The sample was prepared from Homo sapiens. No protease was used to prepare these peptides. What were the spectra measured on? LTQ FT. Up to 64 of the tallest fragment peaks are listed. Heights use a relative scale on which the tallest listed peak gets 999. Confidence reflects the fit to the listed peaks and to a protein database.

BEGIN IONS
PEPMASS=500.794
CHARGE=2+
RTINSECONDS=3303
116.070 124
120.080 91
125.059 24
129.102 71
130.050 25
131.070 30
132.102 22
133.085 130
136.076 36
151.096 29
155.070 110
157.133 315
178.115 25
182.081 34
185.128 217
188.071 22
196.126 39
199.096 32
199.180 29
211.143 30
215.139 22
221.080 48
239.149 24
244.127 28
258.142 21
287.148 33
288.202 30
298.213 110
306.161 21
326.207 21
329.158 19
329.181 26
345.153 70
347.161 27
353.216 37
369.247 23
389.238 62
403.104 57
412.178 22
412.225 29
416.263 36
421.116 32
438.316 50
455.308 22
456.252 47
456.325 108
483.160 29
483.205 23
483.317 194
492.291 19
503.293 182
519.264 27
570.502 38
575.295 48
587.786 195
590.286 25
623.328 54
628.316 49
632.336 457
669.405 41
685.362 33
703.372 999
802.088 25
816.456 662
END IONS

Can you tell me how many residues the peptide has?
A total of 9 residues.

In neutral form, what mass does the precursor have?
999.573 Da, from (m/z − 1.00728) × 2.

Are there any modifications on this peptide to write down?
None.

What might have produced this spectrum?
ALIAESQRL
Chance of being right: 99%

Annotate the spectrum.
y1 132.10; a2 157.13; b2 185.13; y2 288.20; b3 298.21; b4 369.25; y3 416.26; y4 503.29; y5 632.34; y6-H2O 685.36; y6 703.37; y7 816.46

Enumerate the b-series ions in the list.
b2, b3 and b4.

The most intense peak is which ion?
At m/z 703.372: y6, corresponding to the last 6 residues (AESQRL), charge 1+.

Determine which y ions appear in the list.
y1, y2, y3, y4, y5, y6 and y7.

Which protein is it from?
Phosphorylase b kinase regulatory subunit beta (PHKB, Q93100), residues 498 to 506.